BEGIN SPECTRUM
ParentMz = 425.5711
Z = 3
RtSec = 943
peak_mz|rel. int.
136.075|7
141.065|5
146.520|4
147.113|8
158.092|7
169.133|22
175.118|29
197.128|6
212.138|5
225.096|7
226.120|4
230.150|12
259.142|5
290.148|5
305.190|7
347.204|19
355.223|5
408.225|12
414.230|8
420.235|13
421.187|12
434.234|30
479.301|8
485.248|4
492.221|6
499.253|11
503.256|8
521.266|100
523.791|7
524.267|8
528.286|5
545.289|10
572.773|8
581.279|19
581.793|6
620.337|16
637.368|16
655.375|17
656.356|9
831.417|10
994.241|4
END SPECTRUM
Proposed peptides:
1) TKPVAGTVSSATR, probability 99%
Monoisotopic mass: 1273.6990 Da
Precursor error: -5.9 ppm
Backbone bonds with an ion: 6 of 12
Observed mass: 1273.691 Da
Residues whose order the peaks leave open: T1-K2, P3-T7, A11-T12
Matched peaks:
  175.118 y1
  347.204 y3
  434.234 y4
  521.266 y5
  620.337 y6
  230.150 b2
  655.375 b7
  158.092 y1-NH3
  259.142 y2-NH3
  503.256 y5-H2O
  212.138 b2-H2O
  479.301 b5-H2O
  637.368 b7-H2O
  169.133 PV-CO internal
  197.128 PV internal

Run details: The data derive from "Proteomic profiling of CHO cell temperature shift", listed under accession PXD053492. Species of origin: Cricetulus griseus. The protease here was trypsin. Recorded with HCD fragmentation (instrument: Orbitrap Eclipse).